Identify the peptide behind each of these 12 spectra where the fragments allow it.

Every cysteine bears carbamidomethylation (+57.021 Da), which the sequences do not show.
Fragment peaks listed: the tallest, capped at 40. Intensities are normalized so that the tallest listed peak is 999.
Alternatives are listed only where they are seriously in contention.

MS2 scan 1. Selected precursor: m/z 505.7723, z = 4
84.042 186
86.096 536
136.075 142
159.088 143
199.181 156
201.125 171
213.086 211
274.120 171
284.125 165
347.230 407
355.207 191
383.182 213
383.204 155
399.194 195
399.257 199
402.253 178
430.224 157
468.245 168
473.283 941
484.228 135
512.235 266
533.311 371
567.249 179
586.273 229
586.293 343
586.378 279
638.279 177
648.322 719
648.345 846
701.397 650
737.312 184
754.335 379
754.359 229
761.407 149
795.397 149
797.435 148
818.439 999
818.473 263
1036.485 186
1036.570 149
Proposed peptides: {"ILATPPQEDAPSVDIANIR": "90%"}
Identified fragments: L/I immonium at 86.10, a2+ at 199.18, internal DAP at 284.13, b4+ at 399.26, y3+ at 402.25, y4+ at 473.28, y5+ at 586.38, internal PPQEDA at 638.28, y6+ at 701.40, y14-NH3++ at 754.36

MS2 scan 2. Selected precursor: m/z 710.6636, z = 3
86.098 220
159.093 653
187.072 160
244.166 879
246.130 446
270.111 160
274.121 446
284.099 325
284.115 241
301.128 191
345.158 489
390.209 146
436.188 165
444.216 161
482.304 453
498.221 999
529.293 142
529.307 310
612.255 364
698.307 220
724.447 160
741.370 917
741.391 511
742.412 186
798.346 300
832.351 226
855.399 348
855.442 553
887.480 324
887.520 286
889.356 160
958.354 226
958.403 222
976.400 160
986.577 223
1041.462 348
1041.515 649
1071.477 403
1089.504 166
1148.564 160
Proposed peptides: {"CIAVGESDGSIWNPDGIDPK": "90%"}
Identified fragments: L/I immonium at 86.10, W immonium at 159.09, internal GE at 187.07, y2+ at 244.17, a2+ at 246.13, b2+ at 274.12, internal WN at 301.13, b3+ at 345.16, internal PDGID at 498.22, y5+ at 529.29, y7+ at 741.37, b8+ at 832.35, b9+ at 889.36, b10-H2O+ at 958.40, b10+ at 976.40, y9+ at 1041.52, b11-H2O+ at 1071.48, b11+ at 1089.50

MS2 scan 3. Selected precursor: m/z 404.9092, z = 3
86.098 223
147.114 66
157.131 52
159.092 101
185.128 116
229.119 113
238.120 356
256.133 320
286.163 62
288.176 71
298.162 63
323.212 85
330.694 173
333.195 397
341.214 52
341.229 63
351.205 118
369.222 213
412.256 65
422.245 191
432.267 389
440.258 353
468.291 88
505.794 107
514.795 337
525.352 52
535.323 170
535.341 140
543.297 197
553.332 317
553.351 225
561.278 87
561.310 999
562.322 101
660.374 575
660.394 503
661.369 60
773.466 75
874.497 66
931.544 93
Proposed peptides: {"LAPGTIVEVWK": "99%"}
Identified fragments: L/I immonium at 86.10, y1+ at 147.11, a2+ at 157.13, W immonium at 159.09, b2+ at 185.13, internal VE at 229.12, internal PGT-H2O at 238.12, internal PGT at 256.13, y5++ at 330.69, y2+ at 333.20, a5+ at 412.26, b5-H2O+ at 422.25, y3+ at 432.27, b5+ at 440.26, y9-H2O++ at 505.79, y9++ at 514.80, b6-H2O+ at 535.32, y4-H2O+ at 543.30, b6+ at 553.33, y4+ at 561.31, y5+ at 660.37, y6+ at 773.47, y7+ at 874.50, y8+ at 931.54

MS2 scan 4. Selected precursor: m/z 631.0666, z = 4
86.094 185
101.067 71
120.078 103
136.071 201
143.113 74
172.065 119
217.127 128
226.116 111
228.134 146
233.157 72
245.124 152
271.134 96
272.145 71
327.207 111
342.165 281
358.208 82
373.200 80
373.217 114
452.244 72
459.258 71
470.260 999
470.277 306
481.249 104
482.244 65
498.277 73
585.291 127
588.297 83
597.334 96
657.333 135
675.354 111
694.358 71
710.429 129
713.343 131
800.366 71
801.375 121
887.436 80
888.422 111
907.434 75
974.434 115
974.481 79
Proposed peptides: {"GNVQVVIPFLTESYSSSQDPPEK": "90%"}
Identified fragments: L/I immonium at 86.09, F immonium at 120.08, y4-H2O+ at 452.24, internal PFLT at 459.26, y4+ at 470.26, b5-NH3+ at 481.25, y5+ at 585.29, y21++++ at 588.30, b6+ at 597.33, b7+ at 710.43, y6+ at 713.34, y7+ at 800.37, y9+ at 974.43

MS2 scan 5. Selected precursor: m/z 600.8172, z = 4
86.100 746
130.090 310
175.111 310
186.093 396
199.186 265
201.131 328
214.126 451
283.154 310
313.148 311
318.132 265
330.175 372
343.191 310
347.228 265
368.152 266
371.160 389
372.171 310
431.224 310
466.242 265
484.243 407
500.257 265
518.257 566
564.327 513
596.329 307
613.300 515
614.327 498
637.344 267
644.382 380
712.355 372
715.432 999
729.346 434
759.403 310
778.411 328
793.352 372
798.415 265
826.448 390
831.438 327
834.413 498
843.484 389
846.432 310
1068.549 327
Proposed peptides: {"TTDLSIQSPSADLEVQAGQVNVK": "60%"}
Identified fragments: L/I immonium at 86.10, y1-NH3+ at 130.09, a2+ at 175.11, b3+ at 318.13, b4+ at 431.22, b5+ at 518.26, p-H2O++++ at 596.33, y6+ at 644.38, y7+ at 715.43, b7+ at 759.40, y8-NH3+ at 826.45, y8+ at 843.48, b8+ at 846.43

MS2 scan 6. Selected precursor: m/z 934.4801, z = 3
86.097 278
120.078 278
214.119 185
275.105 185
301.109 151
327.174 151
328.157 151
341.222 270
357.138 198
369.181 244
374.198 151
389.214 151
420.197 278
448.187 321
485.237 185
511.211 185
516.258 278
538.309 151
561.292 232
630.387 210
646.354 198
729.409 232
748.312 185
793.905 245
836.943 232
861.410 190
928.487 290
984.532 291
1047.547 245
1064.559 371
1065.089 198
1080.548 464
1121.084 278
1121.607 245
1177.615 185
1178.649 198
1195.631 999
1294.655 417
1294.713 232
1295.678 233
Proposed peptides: {"DGAGFLINLIDSPGHVDFSSEVTAALR": "60%"}
Identified fragments: L/I immonium at 86.10, F immonium at 120.08, b4+ at 301.11, internal DSPG at 357.14, internal AGFL at 389.21, b5+ at 448.19, y6+ at 630.39, b17++ at 861.41, p-H2O+++ at 928.49, y10+ at 1080.55, y21++ at 1121.08, y22++ at 1177.62, y12+ at 1294.66, b13-H2O+ at 1295.68

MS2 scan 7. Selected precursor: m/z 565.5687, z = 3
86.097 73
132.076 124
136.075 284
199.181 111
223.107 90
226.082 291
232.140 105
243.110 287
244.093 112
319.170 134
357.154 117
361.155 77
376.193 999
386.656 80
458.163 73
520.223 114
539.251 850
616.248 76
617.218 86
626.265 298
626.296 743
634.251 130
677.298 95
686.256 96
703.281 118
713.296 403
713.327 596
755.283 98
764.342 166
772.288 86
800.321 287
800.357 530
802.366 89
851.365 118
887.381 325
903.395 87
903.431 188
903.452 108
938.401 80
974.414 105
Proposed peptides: {"NQGGYGGSSSSSSYGSGR": "99%"}
Identified fragments: Y immonium at 136.08, b2-NH3+ at 226.08, y2+ at 232.14, b2+ at 243.11, y3+ at 319.17, b4+ at 357.15, y4+ at 376.19, b5+ at 520.22, y5+ at 539.25, b7-H2O+ at 616.25, y6+ at 626.30, b7+ at 634.25, b8-H2O+ at 703.28, y7+ at 713.33, y8+ at 800.36, y9+ at 887.38, y10+ at 974.41

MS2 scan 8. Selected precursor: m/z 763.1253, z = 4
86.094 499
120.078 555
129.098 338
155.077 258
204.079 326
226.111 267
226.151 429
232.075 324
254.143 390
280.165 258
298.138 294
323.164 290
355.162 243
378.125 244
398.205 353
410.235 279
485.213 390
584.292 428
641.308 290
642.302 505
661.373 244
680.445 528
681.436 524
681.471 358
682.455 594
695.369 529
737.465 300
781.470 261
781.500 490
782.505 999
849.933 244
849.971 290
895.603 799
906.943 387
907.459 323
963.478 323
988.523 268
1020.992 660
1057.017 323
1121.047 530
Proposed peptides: {"CAPGVVGPAEADIDFDIIRNDNDTFTVK": "90%"}
Identified fragments: L/I immonium at 86.09, F immonium at 120.08, a2+ at 204.08, b2+ at 232.08, internal PAE at 298.14, internal GPAE at 355.16, b5+ at 485.21, b6+ at 584.29, b7+ at 641.31, y15++ at 906.94, y16++ at 963.48, y17++ at 1020.99, y19++ at 1121.05

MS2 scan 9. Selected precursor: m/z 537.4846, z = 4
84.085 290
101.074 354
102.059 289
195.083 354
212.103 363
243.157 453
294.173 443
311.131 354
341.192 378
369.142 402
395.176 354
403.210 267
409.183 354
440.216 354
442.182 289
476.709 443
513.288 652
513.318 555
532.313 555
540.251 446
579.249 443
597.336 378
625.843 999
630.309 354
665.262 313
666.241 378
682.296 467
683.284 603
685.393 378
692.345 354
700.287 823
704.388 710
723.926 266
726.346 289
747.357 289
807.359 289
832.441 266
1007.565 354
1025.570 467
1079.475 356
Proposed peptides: {"HRHPECYVCTDCGTNLK": "90%"}
Identified fragments: b2+ at 294.17, b6++ at 409.18, y5+ at 532.31, b8++ at 540.25, y6+ at 692.35

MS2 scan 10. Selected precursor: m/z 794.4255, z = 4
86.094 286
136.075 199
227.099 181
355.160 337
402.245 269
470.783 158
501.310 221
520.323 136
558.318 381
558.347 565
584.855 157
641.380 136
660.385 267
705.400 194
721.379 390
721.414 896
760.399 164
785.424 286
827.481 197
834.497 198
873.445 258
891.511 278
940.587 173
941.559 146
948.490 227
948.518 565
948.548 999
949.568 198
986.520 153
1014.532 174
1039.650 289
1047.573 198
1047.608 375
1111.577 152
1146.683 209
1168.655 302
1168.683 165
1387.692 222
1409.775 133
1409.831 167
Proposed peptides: unassigned

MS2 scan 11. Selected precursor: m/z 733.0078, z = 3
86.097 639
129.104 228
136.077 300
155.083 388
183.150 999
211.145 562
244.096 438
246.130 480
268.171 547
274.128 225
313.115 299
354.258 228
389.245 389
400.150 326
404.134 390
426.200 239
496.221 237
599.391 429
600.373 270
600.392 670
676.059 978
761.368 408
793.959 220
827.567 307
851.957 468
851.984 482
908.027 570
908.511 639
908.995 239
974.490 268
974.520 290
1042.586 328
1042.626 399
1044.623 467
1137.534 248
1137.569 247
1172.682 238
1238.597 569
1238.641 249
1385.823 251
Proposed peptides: {"DQCIVDDITYNVNDTFHK": "60%"}
Identified fragments: L/I immonium at 86.10, y1-H2O+ at 129.10, Y immonium at 136.08, b2+ at 244.10, y6+ at 761.37, y9+ at 1137.53, y10+ at 1238.60

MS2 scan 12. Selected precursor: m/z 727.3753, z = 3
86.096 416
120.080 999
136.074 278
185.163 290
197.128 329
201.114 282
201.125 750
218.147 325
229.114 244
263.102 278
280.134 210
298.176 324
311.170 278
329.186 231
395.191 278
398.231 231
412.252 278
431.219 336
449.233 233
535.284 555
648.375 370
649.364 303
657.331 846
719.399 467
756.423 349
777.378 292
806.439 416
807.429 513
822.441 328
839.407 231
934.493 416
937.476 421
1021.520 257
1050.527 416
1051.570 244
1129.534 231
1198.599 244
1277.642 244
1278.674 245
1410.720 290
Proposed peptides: {"DIPVTIMDVFDQSALSTEAK": "80%"}
Identified fragments: L/I immonium at 86.10, F immonium at 120.08, a2+ at 201.13, y2+ at 218.15, b2+ at 229.11, a3+ at 298.18, y3-H2O+ at 329.19, y4-NH3+ at 431.22, y5+ at 535.28, internal PVTIMD at 657.33, y7+ at 719.40, y8+ at 806.44, y9+ at 934.49, y12-H2O+ at 1277.64

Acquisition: Sample from Homo sapiens. Proteolysis: trypsin. Measured on TripleTOF 5600.